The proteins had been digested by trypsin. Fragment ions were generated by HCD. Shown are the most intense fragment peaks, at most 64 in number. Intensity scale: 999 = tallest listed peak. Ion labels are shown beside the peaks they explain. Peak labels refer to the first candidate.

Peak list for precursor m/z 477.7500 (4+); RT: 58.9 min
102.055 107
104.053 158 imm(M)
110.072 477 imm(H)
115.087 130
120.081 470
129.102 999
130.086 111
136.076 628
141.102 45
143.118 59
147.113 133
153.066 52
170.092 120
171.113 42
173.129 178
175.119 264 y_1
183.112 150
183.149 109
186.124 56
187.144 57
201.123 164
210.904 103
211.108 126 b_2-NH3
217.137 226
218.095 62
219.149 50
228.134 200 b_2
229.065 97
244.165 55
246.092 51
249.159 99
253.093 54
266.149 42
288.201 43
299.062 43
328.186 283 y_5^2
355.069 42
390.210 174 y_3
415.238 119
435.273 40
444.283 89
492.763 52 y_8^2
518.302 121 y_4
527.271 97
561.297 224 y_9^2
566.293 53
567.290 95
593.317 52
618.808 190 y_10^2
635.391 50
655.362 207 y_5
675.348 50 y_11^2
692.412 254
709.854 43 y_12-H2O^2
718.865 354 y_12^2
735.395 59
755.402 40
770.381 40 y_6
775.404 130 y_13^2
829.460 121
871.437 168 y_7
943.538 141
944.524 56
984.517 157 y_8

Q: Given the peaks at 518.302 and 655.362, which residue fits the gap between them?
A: The observed gap, 137.060, agrees with the residue mass of histidine (H), 137.059.

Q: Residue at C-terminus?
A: Arginine, i.e. R.

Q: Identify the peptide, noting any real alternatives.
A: LNMLSIDHLTDHKSQR [99%]

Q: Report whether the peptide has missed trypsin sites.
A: 1 left uncut: after K13.